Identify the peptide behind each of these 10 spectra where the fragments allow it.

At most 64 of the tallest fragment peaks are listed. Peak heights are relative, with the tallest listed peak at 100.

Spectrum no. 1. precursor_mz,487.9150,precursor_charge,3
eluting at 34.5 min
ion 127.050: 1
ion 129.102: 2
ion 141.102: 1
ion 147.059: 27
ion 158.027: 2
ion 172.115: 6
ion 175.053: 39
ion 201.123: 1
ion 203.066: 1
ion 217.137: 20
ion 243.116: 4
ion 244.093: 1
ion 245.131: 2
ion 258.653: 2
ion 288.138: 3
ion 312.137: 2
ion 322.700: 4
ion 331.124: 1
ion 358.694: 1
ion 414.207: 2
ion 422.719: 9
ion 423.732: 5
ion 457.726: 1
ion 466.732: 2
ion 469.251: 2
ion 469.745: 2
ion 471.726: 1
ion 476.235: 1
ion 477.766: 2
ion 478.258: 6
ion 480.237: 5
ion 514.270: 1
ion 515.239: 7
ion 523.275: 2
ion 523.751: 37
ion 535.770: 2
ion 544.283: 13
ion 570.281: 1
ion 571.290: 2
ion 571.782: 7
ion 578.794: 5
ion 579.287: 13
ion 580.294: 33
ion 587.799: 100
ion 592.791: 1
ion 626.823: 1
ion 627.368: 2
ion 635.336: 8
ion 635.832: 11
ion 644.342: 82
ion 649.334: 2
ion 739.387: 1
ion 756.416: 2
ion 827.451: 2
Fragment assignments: 322.700 y5++; 544.283 y9++; 587.799 y10++ +S; 644.342 y11++ +L; 175.053 b1 +(+43.01)-M; 288.138 b2 +L; 129.102 y1-H2O; 627.368 y5-NH3; 756.416 y6-NH3; 827.451 y7-NH3; 477.766 y8-H2O++; 478.258 y8-NH3++; 535.770 y9-NH3++; 578.794 y10-H2O++; 579.287 y10-NH3++; 635.336 y11-H2O++; 635.832 y11-NH3++; 147.059 a1; 201.123 int(LS); 203.066 int(SD); 244.093 int(DQ); 331.124 int(SDQ)
Rank 1: (+43.01)-MLSDQAEARRNK
Estimated confidence: tentative
Other contenders: nothing close

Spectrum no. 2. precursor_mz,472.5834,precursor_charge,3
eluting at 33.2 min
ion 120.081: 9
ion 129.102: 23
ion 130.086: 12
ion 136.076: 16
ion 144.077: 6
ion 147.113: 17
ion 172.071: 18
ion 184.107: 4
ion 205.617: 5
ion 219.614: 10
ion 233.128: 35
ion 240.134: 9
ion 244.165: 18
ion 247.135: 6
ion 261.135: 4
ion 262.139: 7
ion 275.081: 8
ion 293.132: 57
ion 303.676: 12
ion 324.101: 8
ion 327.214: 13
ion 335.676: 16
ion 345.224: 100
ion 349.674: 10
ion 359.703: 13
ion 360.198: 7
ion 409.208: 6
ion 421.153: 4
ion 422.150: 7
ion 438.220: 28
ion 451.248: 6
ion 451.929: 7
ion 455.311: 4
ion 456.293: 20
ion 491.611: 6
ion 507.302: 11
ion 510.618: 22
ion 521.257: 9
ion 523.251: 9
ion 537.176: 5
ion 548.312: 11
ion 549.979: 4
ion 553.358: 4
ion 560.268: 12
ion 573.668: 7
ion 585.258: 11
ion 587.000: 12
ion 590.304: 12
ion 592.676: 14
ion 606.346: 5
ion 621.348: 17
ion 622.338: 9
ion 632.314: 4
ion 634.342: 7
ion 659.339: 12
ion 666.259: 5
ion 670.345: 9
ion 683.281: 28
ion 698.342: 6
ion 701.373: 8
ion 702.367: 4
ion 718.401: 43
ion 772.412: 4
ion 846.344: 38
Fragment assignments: 147.113 y1 +K; 507.302 y4 +GFR; 621.348 y5 +N; 718.401 y6 +P; 359.703 y6++; 438.220 b3 +(+43.01)-TRH; 219.614 b3++; 585.258 b4 +M(+15.99); 293.132 b4++; 698.342 b5 +L; 349.674 b5++; 129.102 y1-H2O; 130.086 y1-NH3; 701.373 y6-NH3; 521.257 b4-CH4SO; 634.342 b5-CH4SO; 670.345 a5; 451.248 p-CH4SO+++; 120.081 F immonium
Rank 1: (+43.01)-TRHM(+15.99)LPNGFRK
Estimated confidence: leaning
Other contenders: nothing close

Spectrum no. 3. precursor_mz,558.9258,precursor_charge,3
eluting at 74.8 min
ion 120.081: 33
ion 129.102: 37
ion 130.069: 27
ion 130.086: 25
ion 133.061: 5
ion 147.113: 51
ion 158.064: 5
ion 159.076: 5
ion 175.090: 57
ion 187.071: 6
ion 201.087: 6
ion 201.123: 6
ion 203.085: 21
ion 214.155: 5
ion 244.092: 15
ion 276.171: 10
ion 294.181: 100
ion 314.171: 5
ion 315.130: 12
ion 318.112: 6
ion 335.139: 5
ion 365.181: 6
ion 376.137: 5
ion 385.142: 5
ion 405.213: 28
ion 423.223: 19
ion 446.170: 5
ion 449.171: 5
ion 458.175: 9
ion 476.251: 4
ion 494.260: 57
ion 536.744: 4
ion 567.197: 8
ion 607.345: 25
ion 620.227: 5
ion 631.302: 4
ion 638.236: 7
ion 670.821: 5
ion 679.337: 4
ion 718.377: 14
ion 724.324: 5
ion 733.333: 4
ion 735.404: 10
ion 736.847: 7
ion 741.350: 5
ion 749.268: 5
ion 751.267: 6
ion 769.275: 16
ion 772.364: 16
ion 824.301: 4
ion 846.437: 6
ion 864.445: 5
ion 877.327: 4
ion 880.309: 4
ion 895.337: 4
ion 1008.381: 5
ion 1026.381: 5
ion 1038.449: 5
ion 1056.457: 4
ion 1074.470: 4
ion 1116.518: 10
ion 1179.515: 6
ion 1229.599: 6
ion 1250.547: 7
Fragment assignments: 147.113 y1 +K; 294.181 y2 +F; 423.223 y3 +E; 494.260 y4 +A; 607.345 y5 +I; 735.404 y6 +Q; 864.445 y7 +E; 1116.518 y9 +TE(+21.98); 1229.599 y10 +L; 679.337 y11++ +Q; 736.847 y12++ +D; 772.364 y13++ +A; 203.085 b2 +MA; 318.112 b3 +D; 446.170 b4 +Q; 129.102 y1-H2O; 130.086 y1-NH3; 276.171 y2-H2O; 405.213 y3-H2O; 476.251 y4-H2O; 718.377 y6-NH3; 846.437 y7-H2O; 670.821 y11-NH3++; 175.090 a2; 159.076 int(AD-CO); 187.071 int(AD); 201.087 int(AE); 244.092 int(DQ); 314.171 int(IAE); 315.130 int(ADQ); 120.081 F immonium
Rank 1: MADQLTEEQIAEFK + a sodium ion in place of a proton (+21.982 Da) (site open)
Estimated confidence: fairly confident
Other contenders: nothing close

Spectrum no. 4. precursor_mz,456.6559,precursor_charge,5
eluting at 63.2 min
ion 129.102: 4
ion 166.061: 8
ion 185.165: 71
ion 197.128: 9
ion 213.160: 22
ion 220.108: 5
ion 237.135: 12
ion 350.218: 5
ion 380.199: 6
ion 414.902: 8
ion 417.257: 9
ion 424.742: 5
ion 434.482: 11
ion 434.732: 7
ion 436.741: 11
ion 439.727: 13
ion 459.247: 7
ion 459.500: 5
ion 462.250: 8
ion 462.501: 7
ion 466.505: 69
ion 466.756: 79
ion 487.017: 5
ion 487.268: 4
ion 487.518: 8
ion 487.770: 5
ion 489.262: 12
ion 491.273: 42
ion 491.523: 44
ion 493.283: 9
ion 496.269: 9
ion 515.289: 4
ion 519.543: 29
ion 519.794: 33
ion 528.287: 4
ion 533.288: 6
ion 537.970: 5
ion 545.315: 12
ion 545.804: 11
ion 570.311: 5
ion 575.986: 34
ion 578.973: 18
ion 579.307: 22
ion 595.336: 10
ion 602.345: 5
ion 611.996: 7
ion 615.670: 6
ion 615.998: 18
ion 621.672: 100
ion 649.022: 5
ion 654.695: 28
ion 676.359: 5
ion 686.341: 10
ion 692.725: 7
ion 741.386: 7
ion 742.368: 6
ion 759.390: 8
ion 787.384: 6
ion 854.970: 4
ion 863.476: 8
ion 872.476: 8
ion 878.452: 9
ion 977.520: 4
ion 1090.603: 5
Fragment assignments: 417.257 y3 +NRK; 545.315 y4 +Q; 676.359 y5 +M; 977.520 y7 +LM(+57.02); 489.262 y7++; 1090.603 y8 +I; 545.804 y8++; 213.160 b2 +VL; 595.336 b10++; 621.672 b15+++; 129.102 y1-H2O; 528.287 y4-NH3; 185.165 a2; 350.218 int(LVH)
Rank 1: VLVHNVRELEILM(+57.02)MQNRK
Estimated confidence: tentative
Other contenders: nothing close

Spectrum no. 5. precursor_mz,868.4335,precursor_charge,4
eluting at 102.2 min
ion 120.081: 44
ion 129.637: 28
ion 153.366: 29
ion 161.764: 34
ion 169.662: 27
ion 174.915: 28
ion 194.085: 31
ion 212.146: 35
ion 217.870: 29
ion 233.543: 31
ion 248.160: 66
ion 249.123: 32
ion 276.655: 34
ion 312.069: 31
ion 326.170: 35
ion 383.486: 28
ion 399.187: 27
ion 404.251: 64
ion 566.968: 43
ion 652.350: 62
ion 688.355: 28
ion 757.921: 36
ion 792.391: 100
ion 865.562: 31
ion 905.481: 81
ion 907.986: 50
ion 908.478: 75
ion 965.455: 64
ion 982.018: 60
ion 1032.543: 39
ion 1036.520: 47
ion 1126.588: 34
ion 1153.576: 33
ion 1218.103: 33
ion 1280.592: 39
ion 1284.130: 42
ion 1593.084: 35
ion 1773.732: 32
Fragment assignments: no assignments
Rank 1: no confident match

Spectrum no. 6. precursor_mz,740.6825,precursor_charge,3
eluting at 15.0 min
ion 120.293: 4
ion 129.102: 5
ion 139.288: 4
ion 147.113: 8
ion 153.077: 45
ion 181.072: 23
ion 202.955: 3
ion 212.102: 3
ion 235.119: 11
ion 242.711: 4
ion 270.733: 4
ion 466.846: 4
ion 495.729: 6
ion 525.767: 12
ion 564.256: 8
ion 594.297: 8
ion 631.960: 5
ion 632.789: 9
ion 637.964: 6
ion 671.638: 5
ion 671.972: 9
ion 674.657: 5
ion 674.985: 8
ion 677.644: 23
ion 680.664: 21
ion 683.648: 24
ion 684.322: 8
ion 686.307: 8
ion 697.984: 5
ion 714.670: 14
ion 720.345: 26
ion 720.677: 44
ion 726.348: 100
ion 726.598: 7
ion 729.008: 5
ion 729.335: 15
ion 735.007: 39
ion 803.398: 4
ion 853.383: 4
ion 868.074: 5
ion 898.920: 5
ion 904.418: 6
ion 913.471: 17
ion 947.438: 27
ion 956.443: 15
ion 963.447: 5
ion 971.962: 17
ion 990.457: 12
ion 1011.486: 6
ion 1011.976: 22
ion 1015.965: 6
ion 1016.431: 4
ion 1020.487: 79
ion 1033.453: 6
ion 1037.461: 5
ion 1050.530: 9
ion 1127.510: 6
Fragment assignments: 147.113 y1 +K; 913.471 y7; 1050.530 y8 +H; 525.767 y8++; 594.297 y9++ +H; 971.962 y18++; 1020.487 y19++ +P; 680.664 y19+++; 181.072 b1 +(+43.01)-H; 904.418 b10; 1033.453 b11 +E; 1037.461 b19++; 129.102 y1-H2O; 963.447 y18-NH3++; 1011.486 y19-H2O++; 1011.976 y19-NH3++; 1016.431 b11-NH3; 153.077 a1; 735.007 p-NH3+++; 212.102 int(PGG)
Rank 1: (+43.01)-HPGGRGNAGGEHHHRINMDK
Estimated confidence: tentative
Other contenders: nothing close

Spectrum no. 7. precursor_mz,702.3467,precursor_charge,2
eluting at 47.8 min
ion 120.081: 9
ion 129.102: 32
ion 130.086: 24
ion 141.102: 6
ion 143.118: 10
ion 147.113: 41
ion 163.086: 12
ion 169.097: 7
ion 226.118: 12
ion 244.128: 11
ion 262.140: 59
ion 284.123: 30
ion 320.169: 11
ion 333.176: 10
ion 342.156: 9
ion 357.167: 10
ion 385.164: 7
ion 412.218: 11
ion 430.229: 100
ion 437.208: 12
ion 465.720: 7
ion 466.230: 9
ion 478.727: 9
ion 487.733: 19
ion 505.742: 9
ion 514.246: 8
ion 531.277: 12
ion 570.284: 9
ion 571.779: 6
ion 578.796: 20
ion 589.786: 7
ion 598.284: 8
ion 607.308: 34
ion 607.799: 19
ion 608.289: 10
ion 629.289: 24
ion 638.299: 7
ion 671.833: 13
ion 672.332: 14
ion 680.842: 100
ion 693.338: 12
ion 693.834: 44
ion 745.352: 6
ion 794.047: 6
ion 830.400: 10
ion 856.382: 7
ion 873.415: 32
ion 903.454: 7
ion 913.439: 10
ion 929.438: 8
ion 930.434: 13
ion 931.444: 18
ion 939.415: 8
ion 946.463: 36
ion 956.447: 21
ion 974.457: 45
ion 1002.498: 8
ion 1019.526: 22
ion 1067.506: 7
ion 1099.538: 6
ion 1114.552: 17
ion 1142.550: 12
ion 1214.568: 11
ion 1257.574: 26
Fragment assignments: 147.113 y1 +K; 262.140 y2 +D; 333.176 y3 +A; 430.229 y4 +P; 531.277 y5 +T; 1019.526 y9; 578.796 y10++ +H; 607.308 y11++ +G; 385.164 b3 +(+43.01)-FGH; 598.284 b5 +GR; 745.352 b6 +F; 873.415 b7 +Q; 437.208 b7++; 974.457 b8 +T; 487.733 b8++; 1142.550 b10 +PA; 571.779 b10++; 1257.574 b11 +D; 629.289 b11++; 129.102 y1-H2O; 130.086 y1-NH3; 244.128 y2-H2O; 412.218 y4-H2O; 514.246 y5-NH3; 1002.498 y9-NH3; 570.284 y10-NH3++; 856.382 b7-NH3; 956.447 b8-H2O; 478.727 b8-H2O++; 163.086 a1; 357.167 a3; 946.463 a8; 1114.552 a10; 693.338 p-H2O++; 693.834 p-NH3++; 141.102 int(PA-CO); 169.097 int(PA); 284.123 int(PAD); 120.081 F immonium
Rank 1: (+43.01)-FGHGRFQTPADK
Estimated confidence: fairly confident
Other contenders: nothing close

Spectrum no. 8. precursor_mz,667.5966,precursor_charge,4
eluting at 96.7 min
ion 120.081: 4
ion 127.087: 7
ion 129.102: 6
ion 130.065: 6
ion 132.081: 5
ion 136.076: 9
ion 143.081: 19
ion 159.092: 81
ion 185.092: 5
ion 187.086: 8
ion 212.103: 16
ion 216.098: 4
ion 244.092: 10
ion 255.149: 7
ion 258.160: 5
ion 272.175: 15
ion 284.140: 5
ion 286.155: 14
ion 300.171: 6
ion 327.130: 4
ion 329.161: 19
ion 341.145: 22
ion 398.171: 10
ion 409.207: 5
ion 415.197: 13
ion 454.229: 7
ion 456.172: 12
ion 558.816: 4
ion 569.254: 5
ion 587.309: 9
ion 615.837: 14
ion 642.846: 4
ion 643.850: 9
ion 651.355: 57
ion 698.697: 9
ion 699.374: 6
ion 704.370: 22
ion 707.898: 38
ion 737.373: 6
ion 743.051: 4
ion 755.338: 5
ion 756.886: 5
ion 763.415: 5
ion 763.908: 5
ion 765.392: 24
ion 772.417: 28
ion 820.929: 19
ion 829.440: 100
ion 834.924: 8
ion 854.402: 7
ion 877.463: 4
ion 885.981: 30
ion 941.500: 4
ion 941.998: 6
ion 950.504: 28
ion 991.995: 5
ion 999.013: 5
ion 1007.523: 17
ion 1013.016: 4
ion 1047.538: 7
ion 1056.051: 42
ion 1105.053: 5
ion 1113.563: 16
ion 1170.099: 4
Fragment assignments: 558.816 y9++; 615.837 y10++ +N; 651.355 y11++ +A; 707.898 y12++ +I; 772.417 y13++ +E; 829.440 y14++ +N; 885.981 y15++ +I; 950.504 y16++ +E; 1007.523 y17++ +N; 1056.051 y18++ +P; 704.370 y18+++; 1113.563 y19++ +D; 1170.099 y20++ +L; 143.081 b1 +(+43.01)-V; 329.161 b2 +W; 129.102 y1-H2O; 642.846 y11-NH3++; 763.415 y13-H2O++; 763.908 y13-NH3++; 820.929 y14-NH3++; 877.463 y15-NH3++; 941.500 y16-H2O++; 941.998 y16-NH3++; 999.013 y17-NH3++; 1047.538 y18-NH3++; 1105.053 y19-NH3++; 212.103 int(PN); 216.098 int(NT); 244.092 int(NE); 272.175 int(WL-CO); 300.171 int(WL); 327.130 int(DPN); 341.145 int(PNE); 415.197 int(WLD); 454.229 int(PNEI); 456.172 int(DPNE); 159.092 W immonium
Rank 1: (+43.01)-VWLDPNEINEIANTNSRQNIRK
Estimated confidence: leaning
Other contenders: nothing close

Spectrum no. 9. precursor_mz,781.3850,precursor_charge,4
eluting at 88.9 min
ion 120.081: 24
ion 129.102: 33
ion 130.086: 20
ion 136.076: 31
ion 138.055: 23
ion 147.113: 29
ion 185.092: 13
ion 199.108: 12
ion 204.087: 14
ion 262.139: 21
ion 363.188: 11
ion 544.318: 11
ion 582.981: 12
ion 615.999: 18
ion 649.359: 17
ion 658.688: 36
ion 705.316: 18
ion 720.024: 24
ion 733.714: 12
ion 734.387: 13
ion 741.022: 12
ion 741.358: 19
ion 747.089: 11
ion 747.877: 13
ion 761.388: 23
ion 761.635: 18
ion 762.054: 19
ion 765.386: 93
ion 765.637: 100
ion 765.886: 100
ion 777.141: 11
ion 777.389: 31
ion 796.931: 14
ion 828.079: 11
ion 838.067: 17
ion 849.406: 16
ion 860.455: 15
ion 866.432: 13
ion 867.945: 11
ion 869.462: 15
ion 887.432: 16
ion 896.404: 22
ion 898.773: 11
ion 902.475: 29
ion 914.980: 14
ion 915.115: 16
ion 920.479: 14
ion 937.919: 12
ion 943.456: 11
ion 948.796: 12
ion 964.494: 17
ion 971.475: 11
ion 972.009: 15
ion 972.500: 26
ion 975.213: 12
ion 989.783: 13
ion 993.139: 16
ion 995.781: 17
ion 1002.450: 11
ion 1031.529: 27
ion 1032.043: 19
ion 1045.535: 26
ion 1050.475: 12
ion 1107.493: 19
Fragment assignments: 147.113 y1 +K; 262.139 y2 +D; 363.188 y3 +T; 896.404 y8; 741.022 y19+++; 902.475 b7; 914.980 b15++; 972.009 b16++ +N; 1045.535 b17++ +F; 762.054 b19+++ +HG; 849.406 b21+++ +M(+15.99)D; 129.102 y1-H2O; 130.086 y1-NH3; 765.386 p-CH4SO++++; 120.081 F immonium; 741.358 y19+++ isotope; 765.637 p-CH4SO++++ isotope; 765.886 p-CH4SO++++ 2nd isotope
Rank 1: (+57.02)-FRLIAEDVQGRNVLC(+57.02)NFHGM(+15.99)DLTTDK
Estimated confidence: doubtful
Other contenders: FRLIAE(+57.02)DVQGRNVLC(+57.02)NFHGM(+15.99)DLTTDK (doubtful)

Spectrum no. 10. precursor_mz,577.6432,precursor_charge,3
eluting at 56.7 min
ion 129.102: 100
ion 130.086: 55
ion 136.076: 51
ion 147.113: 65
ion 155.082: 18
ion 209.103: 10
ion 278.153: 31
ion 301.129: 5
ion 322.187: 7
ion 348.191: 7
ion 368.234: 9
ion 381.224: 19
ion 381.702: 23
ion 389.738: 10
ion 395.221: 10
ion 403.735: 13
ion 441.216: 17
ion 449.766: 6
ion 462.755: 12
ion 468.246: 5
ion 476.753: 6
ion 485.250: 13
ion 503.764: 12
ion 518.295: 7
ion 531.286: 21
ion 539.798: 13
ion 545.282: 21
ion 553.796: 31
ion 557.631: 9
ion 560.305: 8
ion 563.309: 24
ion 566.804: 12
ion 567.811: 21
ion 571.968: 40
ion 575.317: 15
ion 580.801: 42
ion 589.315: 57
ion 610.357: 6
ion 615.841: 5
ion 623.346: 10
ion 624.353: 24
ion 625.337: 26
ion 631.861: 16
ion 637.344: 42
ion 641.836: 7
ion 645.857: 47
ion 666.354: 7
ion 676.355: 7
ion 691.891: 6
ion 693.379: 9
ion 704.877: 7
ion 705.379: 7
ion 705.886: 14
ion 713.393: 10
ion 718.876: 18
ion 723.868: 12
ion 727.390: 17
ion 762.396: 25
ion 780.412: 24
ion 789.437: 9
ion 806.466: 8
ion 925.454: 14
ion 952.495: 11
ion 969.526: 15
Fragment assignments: 147.113 y1 +K; 278.153 y2 +M; 441.216 y3 +Y; 625.337 y5 +AL; 762.396 y6 +H; 381.702 y6++; 925.454 y7 +Y; 666.354 y10++ +RHL; 723.868 y11++ +D; 780.412 y12++ +I; 693.379 b5; 806.466 b6 +L; 403.735 b6++; 969.526 b7 +Y; 553.796 b8++ +H; 589.315 b9++ +A; 645.857 b10++ +L; 727.390 b11++ +Y; 129.102 y1-H2O; 130.086 y1-NH3; 676.355 b5-NH3; 789.437 b6-NH3; 395.221 b6-NH3++; 952.495 b7-NH3; 476.753 b7-NH3++; 545.282 b8-NH3++; 580.801 b9-NH3++; 637.344 b10-NH3++; 718.876 b11-NH3++; 571.968 p-NH3+++; 209.103 int(HA); 301.129 int(YH); 322.187 int(HAL); 348.191 int(ALY); 485.250 int(LYHA); 136.076 Y immonium
Rank 1: (+43.01)-KIDRHLYHALYMK
Estimated confidence: leaning
Other contenders: K(+43.01)IDRHLYHALYMK (doubtful)

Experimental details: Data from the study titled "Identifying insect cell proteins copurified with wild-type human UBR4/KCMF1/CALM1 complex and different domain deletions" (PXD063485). Sample: Trichoplusia ni. Protease: trypsin. Fragment spectra were generated by HCD and measured on Orbitrap Exploris 480.